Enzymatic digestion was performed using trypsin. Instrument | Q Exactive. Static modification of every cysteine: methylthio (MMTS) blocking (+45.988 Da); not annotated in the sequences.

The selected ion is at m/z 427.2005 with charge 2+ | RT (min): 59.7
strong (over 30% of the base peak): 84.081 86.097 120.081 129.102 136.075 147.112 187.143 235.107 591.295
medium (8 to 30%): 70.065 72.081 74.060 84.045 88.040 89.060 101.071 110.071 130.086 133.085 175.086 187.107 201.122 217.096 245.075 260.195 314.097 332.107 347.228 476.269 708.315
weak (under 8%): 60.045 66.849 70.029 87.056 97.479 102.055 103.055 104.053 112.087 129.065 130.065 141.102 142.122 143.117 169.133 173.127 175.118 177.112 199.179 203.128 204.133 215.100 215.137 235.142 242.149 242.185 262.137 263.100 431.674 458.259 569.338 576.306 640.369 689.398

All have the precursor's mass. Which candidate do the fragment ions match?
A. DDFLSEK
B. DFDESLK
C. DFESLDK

Option B. Per candidate, the matched b and y ions number 2 for A, 6 for B and 4 for C.

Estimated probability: 99%
Explained peaks:
y1 +K	147.112
y2 +L	260.195
y3 +S	347.228
y4 +E	476.269
y5 +D	591.295
b2 +DF	263.100
y1-H2O	129.102
y1-NH3	130.086
y2-H2O	242.185
y4-H2O	458.259
a1	88.040
a2	235.107
internal-SL-CO	173.127
internal-SL	201.122
internal-DE	245.075
internal-DES-H2O	314.097
internal-DES	332.107
imm(S)	60.045
imm(E-H2O)	84.045
imm(K-NH3)	84.081
imm(L/I)	86.097
imm(E)	102.055
imm(F)	120.081